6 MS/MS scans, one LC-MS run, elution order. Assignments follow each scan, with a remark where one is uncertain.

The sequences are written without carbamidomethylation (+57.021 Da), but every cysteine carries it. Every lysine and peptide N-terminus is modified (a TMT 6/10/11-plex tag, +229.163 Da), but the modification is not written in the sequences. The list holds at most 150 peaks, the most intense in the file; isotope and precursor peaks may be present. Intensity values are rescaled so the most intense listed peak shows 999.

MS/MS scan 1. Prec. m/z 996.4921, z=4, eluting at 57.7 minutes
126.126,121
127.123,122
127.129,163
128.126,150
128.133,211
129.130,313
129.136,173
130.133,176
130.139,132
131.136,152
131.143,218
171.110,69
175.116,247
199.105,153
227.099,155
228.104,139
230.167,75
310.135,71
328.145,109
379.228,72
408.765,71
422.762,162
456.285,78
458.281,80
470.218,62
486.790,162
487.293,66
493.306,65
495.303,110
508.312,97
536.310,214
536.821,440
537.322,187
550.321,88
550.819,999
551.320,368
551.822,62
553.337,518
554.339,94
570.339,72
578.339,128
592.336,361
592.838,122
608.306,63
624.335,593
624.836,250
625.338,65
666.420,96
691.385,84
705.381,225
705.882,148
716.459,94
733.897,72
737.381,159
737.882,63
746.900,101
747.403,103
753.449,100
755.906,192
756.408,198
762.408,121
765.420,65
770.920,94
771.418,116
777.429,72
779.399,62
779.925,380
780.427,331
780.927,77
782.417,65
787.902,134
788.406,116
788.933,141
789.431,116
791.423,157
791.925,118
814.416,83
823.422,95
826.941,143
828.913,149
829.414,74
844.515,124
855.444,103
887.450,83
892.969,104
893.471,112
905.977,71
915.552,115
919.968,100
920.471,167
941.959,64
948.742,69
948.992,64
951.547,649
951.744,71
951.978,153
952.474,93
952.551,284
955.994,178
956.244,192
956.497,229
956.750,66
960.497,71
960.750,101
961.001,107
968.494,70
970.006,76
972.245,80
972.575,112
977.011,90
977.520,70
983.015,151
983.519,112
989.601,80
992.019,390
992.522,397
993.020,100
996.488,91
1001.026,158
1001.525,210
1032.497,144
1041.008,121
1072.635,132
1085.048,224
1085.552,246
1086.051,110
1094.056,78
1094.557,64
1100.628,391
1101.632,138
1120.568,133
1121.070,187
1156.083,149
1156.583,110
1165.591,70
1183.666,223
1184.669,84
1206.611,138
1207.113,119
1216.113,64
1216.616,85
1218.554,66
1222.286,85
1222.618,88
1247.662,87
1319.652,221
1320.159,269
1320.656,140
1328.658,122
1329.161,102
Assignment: KEQAGQM[Oxidation]PETAAGEPTPEPPRTSS[Phospho]PTSLPPLAR (85%); else KEQAGQM[Oxidation]PETAAGEPTPEPPRTS[Phospho]SPTSLPPLAR (15%)
Error: -13.0 ppm; Measured neutral mass: 3981.939 Da
Annotated peaks for the first candidate: reporter ion (126.13), reporter ion (127.12), reporter ion (127.13), reporter ion (128.13), reporter ion (128.13), reporter ion (129.13), reporter ion (129.14), reporter ion (130.13), reporter ion (130.14), reporter ion (131.14), reporter ion (131.14), int. PT-28 (171.11), y(1) (175.12), int. PT (199.11), int. PE (227.10), cleaved tag (230.17), int. PET-18 (310.14), int. PET (328.15), int. PPLA (379.23), b(3)^2+ (422.76), y(4) (456.29), b(4)^2+ (458.28), int. PETAA (470.22), b(5)^2+ (486.79), b(5)^2+ isotope (487.29), y(5)-17 (536.31), b(6)^2+ (550.82), b(6)^2+ isotope (551.32), b(6)^2+ 2nd isotope (551.82), y(5) (553.34), y(5) isotope (554.34), b(7)^2+ (624.34), b(7)^2+ isotope (624.84), b(7)^2+ 2nd isotope (625.34), y(6) (666.42), b(2) (716.46), b(9)^2+ (737.38), b(9)^2+ isotope (737.88), y(7) (753.45), y(15)-98^2+ (779.93), y(15)-98^2+ isotope (780.43), y(15)-98^2+ 2nd isotope (780.93), b(10)^2+ (787.90), b(10)^2+ isotope (788.41), b(11)-18^2+ (814.42), b(11)^2+ (823.42), y(15)^2+ (828.91), y(15)^2+ isotope (829.41), b(3) (844.52), b(13)^2+ (887.45), y(17)-98^2+ (892.97), y(17)-98^2+ isotope (893.47), b(4) (915.55), y(17)^2+ (941.96), y(9) (951.55), b(14)^2+ (951.98), b(14)^2+ isotope (952.47), y(19)-98^2+ (992.02), y(19)-98^2+ isotope (992.52), y(19)-98^2+ 2nd isotope (993.02), p^4+ (996.49), y(19)-17^2+ (1032.50), y(19)^2+ (1041.01), a(6) (1072.64), y(21)-98^2+ (1085.05), y(21)-98^2+ isotope (1085.55), y(21)-98^2+ 2nd isotope (1086.05), b(6) (1100.63), b(6) isotope (1101.63), y(22)-98^2+ (1120.57), y(22)-98^2+ isotope (1121.07), y(23)-98^2+ (1156.08), y(23)-98^2+ isotope (1156.58), b(7)-64 (1183.67), b(7)-64 isotope (1184.67), y(24)-98^2+ (1206.61), y(24)-98^2+ isotope (1207.11), b(7) (1247.66), y(26)-98^2+ (1319.65), y(26)-98^2+ isotope (1320.16), y(26)-98^2+ 2nd isotope (1320.66)

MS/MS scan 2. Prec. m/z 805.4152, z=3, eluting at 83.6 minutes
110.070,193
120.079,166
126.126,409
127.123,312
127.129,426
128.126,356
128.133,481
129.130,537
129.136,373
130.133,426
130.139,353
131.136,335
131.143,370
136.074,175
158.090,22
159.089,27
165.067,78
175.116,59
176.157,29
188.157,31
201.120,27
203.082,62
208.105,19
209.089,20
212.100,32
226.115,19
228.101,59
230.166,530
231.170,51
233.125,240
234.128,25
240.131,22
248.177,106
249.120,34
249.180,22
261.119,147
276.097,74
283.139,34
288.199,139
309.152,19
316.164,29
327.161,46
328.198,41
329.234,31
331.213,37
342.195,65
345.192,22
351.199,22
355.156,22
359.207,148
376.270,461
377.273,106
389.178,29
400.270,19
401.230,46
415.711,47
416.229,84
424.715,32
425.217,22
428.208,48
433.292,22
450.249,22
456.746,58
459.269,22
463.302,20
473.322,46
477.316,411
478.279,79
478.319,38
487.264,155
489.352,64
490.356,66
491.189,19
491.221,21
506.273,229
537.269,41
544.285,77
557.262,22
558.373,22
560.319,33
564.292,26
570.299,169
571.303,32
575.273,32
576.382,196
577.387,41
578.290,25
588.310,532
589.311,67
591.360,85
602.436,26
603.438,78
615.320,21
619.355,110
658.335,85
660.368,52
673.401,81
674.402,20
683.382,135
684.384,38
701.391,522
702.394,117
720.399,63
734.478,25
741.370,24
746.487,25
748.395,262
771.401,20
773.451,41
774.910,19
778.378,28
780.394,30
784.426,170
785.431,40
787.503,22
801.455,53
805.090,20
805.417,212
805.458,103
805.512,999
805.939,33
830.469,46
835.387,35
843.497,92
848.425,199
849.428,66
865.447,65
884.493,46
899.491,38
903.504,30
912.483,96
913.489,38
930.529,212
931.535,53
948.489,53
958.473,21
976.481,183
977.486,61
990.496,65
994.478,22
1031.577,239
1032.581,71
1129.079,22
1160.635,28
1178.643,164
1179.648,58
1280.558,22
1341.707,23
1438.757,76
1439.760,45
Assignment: DAATIM[Oxidation]QPYFTSN[Ammonia-loss]GLVTK (75%)
Measured neutral mass: 2413.224 Da
Annotated peaks: Imm-F (120.08), reporter ion (126.13), reporter ion (127.12), reporter ion (127.13), reporter ion (128.13), reporter ion (128.13), reporter ion (129.13), reporter ion (129.14), reporter ion (130.13), reporter ion (130.14), reporter ion (131.14), reporter ion (131.14), Imm-Y (136.07), int. VT (201.12), int. QP (226.12), cleaved tag (230.17), cleaved tag isotope (231.17), int. PY-28 (233.13), int. PY-28 isotope (234.13), int. FT (249.12), int. PY (261.12), int. M[Oxidation]Q (276.10), b(1) (345.19), int. SN[Ammonia-loss]GL (355.16), y(1) (376.27), y(1) isotope (377.27), int. IM[Oxidation]Q (389.18), b(2) (416.23), a(3) (459.27), y(2) (477.32), y(2) isotope (478.32), b(3) (487.26), y(3)-18 (558.37), a(4) (560.32), b(4)-18 (570.30), b(4)-18 isotope (571.30), y(3) (576.38), y(3) isotope (577.39), b(4) (588.31), b(4) isotope (589.31), a(5) (673.40), a(5) isotope (674.40), b(5)-18 (683.38), b(5)-18 isotope (684.38), b(5) (701.39), b(5) isotope (702.39), y(5) (746.49), y(12)-18^2+ (774.91), b(6)-64 (784.43), b(6)-64 isotope (785.43), p^3+ (805.42), y(6) (843.50), b(6) (848.43), b(6) isotope (849.43), b(7)-64 (912.48), b(7)-64 isotope (913.49), y(7) (930.53), y(7) isotope (931.54), a(7) (948.49), b(7)-18 (958.47), b(7) (976.48), b(7) isotope (977.49), y(8) (1031.58), y(8) isotope (1032.58), y(9)-18 (1160.64), y(9) (1178.64), y(9) isotope (1179.65), y(10) (1341.71), y(11) (1438.76), y(11) isotope (1439.76)

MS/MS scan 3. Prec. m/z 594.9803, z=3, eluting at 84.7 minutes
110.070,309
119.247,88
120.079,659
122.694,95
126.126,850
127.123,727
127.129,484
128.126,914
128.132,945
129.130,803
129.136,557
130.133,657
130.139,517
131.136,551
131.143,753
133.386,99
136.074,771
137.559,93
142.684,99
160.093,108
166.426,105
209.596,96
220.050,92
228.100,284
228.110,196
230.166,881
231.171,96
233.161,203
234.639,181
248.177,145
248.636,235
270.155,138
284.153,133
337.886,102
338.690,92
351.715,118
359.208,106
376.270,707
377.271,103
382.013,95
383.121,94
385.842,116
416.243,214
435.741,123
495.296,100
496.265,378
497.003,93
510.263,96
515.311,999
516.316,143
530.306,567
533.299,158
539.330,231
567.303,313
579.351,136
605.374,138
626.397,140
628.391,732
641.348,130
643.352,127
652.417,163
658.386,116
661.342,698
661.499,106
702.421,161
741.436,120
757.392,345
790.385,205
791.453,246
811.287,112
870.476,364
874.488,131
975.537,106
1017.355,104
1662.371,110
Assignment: WVIYTTEMN[Ammonia-loss]GK (75%)
Measured neutral mass: 1781.919 Da
Annotated peaks: reporter ion (126.13), reporter ion (127.12), reporter ion (127.13), reporter ion (128.13), reporter ion (128.13), reporter ion (129.13), reporter ion (129.14), reporter ion (130.13), reporter ion (130.14), reporter ion (131.14), reporter ion (131.14), Imm-Y (136.07), cleaved tag (230.17), cleaved tag isotope (231.17), y(1) (376.27), y(1) isotope (377.27), b(1) (416.24), b(2) (515.31), b(2) isotope (516.32), y(3) (530.31), b(3) (628.39), y(4) (661.34), y(5) (790.39), b(4) (791.45), b(5)-18 (874.49), b(6)-18 (975.54)

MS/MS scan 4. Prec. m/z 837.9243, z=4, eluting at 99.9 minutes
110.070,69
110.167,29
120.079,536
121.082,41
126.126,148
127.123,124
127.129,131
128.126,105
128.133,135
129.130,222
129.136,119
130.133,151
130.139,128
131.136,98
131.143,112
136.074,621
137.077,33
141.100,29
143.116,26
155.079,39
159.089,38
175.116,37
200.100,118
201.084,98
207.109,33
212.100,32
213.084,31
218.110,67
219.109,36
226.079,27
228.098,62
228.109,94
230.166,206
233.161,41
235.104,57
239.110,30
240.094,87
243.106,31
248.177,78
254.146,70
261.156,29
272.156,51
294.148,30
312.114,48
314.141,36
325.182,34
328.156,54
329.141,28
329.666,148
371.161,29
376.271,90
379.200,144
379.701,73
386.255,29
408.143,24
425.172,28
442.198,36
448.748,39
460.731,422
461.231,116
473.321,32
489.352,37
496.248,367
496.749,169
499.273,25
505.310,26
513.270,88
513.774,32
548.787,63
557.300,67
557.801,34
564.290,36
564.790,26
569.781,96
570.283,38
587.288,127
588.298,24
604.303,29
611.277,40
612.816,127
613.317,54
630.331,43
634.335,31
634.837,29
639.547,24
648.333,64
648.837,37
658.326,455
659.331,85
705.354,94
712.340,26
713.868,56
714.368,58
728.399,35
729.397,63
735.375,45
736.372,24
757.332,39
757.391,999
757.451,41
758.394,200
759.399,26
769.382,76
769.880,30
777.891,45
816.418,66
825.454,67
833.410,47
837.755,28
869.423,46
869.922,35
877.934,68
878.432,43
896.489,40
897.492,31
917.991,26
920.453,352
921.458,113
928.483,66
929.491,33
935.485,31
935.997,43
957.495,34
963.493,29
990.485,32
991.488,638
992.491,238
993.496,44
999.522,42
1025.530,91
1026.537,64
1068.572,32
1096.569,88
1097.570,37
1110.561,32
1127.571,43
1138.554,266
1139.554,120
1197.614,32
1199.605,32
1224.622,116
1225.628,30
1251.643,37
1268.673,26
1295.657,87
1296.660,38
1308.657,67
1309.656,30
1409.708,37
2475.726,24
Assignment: ENNAVYAFLGLTAPPGSKEAEAQANQQA as its M+1 isotope (85%)
Measured neutral mass: 3347.668 Da (M+1 peak)
Annotated peaks: Imm-F (120.08), Imm-F isotope (121.08), reporter ion (126.13), reporter ion (127.12), reporter ion (127.13), reporter ion (128.13), reporter ion (128.13), reporter ion (129.13), reporter ion (129.14), reporter ion (130.13), reporter ion (130.14), reporter ion (131.14), reporter ion (131.14), Imm-Y (136.07), Imm-Y isotope (137.08), int. PG (155.08), y(2)-18 (200.10), y(2)-17 (201.08), int. YA-28 (207.11), y(2) (218.11), int. AF (219.11), cleaved tag (230.17), int. FL-28 (233.16), int. YA (235.10), int. NQ (243.11), int. GLT-18 (254.15), int. FL (261.16), int. GLT (272.16), int. QAN (314.14), y(3)-18 (328.16), y(3)-17 (329.14), int. NQQ (371.16), y(4)-18 (442.20), b(3) (587.29), a(4) (630.33), b(4) (658.33), b(4) isotope (659.33), int. PGSKE (728.40), a(5) (729.40), b(5) (757.39), b(5) isotope (758.39), b(5) 2nd isotope (759.40), int. PPGSKE (825.45), p-17^4+ (833.41), y(15)-17^2+ (869.42), y(15)-17^2+ isotope (869.92), y(15)^2+ (877.93), y(15)^2+ isotope (878.43), b(6) (920.45), b(6) isotope (921.46), a(7) (963.49), b(7) (991.49), b(7) isotope (992.49), b(7) 2nd isotope (993.50), y(20)-18^2+ (1096.57), a(8) (1110.56), b(8) (1138.55), b(8) isotope (1139.55), b(9) (1251.64), b(10) (1308.66), b(10) isotope (1309.66)

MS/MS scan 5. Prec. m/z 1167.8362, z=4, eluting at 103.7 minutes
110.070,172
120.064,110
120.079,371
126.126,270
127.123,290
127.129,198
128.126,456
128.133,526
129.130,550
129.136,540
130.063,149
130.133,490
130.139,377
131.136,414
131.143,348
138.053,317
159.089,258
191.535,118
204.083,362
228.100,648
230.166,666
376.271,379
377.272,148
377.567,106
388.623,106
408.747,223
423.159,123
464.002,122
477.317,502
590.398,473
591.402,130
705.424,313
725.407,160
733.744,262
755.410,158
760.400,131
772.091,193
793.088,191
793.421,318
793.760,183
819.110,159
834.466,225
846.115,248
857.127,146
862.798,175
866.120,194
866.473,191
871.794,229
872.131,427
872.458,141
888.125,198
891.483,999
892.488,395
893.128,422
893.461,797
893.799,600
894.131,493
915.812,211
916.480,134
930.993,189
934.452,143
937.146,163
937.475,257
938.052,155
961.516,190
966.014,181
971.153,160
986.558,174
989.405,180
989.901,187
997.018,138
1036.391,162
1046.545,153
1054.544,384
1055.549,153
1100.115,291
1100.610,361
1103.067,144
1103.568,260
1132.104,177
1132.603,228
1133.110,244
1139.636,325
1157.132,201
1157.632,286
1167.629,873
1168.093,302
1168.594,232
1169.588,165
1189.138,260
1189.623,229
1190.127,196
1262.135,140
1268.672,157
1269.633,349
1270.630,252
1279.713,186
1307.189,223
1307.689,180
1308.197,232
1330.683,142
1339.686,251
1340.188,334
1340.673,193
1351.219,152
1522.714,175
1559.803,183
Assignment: NKDEM[Oxidation]LTKEEILDN[Deamidated]WNMFVGSQATNYGEDLTK as its M+1 isotope (40%); else NKDEM[Oxidation]LTKEEILDNWNMFVGSQATNYGEDLTK as its M+2 isotope (30%); else NKDEM[Oxidation]LTKEEILDNWN[Deamidated]MFVGSQATNYGEDLTK as its M+1 isotope (20%)
Measured neutral mass: 4667.316 Da (M+1 peak)
Annotated peaks for the first candidate: Imm-F (120.08), reporter ion (126.13), reporter ion (127.12), reporter ion (127.13), reporter ion (128.13), reporter ion (128.13), reporter ion (129.13), reporter ion (129.14), reporter ion (130.13), reporter ion (130.14), reporter ion (131.14), reporter ion (131.14), Imm-W (159.09), cleaved tag (230.17), y(1) (376.27), y(1) isotope (377.27), b(3)^2+ (408.75), y(2) (477.32), y(3) (590.40), y(3) isotope (591.40), y(4) (705.42), b(14)^3+ (793.42), b(14)^3+ isotope (793.76), y(5) (834.47), y(6) (891.48), y(6) isotope (892.49), b(16)^3+ (893.46), b(16)^3+ isotope (893.80), b(16)^3+ 2nd isotope (894.13), b(17)^3+ (937.15), b(17)^3+ isotope (937.48), b(10)^2+ (961.52), y(7) (1054.54), y(7) isotope (1055.55), b(13)^2+ (1132.10), b(13)^2+ isotope (1132.60), b(13)^2+ 2nd isotope (1133.11), b(14)^2+ (1189.62), b(14)^2+ isotope (1190.13), y(9) (1269.63), y(9) isotope (1270.63), b(16)-18^2+ (1330.68), b(16)^2+ (1339.69), b(16)^2+ isotope (1340.19)

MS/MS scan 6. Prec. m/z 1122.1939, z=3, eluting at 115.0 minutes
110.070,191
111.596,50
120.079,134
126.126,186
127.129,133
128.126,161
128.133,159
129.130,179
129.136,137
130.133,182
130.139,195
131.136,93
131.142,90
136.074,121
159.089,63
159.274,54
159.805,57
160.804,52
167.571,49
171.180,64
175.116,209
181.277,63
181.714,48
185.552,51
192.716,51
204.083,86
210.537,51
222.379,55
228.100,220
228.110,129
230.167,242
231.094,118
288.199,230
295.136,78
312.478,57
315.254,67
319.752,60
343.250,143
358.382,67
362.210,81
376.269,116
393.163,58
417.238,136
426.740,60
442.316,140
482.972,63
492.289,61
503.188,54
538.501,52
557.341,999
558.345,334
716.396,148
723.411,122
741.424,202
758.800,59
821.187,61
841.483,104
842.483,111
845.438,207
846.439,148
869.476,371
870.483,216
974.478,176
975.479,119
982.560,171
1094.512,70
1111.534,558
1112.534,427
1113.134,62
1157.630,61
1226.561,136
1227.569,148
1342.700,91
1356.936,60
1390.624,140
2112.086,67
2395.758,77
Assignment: LVDPSQLTEEFDGSLDYN[Deamidated]HEEWIELR (90%)
Error: -11.5 ppm; Measured neutral mass: 3363.560 Da
Annotated peaks: Imm-H (110.07), Imm-F (120.08), reporter ion (126.13), reporter ion (127.13), reporter ion (128.13), reporter ion (128.13), reporter ion (129.13), reporter ion (129.14), reporter ion (130.13), reporter ion (130.14), reporter ion (131.14), reporter ion (131.14), Imm-Y (136.07), Imm-W (159.09), y(1) (175.12), cleaved tag (230.17), int. TE (231.09), y(2) (288.20), a(1) (315.25), b(1) (343.25), y(3) (417.24), b(2) (442.32), b(3) (557.34), b(3) isotope (558.35), y(5) (716.40), b(5)-18 (723.41), b(5) (741.42), a(6) (841.48), a(6) isotope (842.48), y(6) (845.44), y(6) isotope (846.44), b(6) (869.48), b(6) isotope (870.48), y(7) (974.48), y(7) isotope (975.48), b(7) (982.56), y(8)-17 (1094.51), y(8) (1111.53), y(8) isotope (1112.53), y(9) (1226.56), y(9) isotope (1227.57)

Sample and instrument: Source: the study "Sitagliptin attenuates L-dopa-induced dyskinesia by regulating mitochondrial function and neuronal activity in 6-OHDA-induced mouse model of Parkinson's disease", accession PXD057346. In terms of species, the sample is from Mus musculus. Striatal proteins digested on S-Trap with trypsin/LysC, TMT 11-plex labelled, pooled, high-pH reversed-phase fractionated into 24 fractions; nanoLC on C18 with Orbitrap Exploris 240 plus FAIMS Pro (CV -45/-60), HCD MS/MS. The peptides come from proteins digested with trypsin. The peptide ions were fragmented by HCD; the mass spectrometer was Orbitrap Exploris 240.